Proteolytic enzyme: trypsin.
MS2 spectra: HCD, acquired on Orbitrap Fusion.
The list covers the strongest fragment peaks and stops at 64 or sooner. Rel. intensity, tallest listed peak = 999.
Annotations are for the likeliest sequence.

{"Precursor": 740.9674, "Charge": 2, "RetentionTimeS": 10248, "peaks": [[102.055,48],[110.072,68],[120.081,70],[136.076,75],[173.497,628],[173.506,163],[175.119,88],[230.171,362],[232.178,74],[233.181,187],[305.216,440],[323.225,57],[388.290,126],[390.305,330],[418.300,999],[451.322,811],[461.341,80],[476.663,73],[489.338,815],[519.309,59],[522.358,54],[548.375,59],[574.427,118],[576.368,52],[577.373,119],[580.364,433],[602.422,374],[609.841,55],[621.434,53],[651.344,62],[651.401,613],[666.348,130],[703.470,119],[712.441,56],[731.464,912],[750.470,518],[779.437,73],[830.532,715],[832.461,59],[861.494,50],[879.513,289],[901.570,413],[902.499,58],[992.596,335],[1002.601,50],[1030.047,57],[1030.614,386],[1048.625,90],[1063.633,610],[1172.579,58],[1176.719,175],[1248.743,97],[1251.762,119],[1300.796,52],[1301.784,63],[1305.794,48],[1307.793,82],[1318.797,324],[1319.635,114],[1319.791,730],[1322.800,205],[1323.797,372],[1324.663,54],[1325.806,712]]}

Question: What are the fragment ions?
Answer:
451.322: y(1) +K[TMTpro]
580.364: y(2) +E
651.401: y(3) +A
750.470: y(4) +V
879.513: y(5) +E
992.596: y(6) +L
1063.633: y(7) +A
418.300: b(1) +[TMTpro]-L
489.338: b(2) +A
602.422: b(3) +L
731.464: b(4) +E
830.532: b(5) +V
901.570: b(6) +A
1030.614: b(7) +E
390.305: a(1)
461.341: a(2)
574.427: a(3)
703.470: a(4)
102.055: Imm-E
305.216: intact tag

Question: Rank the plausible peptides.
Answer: [TMTpro]-LALEVAEK[TMTpro]
Probability: 99%

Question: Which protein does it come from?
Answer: Trafficking protein particle complex subunit 4 (Trappc4, Q9ES56), residues 204 to 211.

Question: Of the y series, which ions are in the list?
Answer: y1, y2, y3, y4, y5, y6 and y7.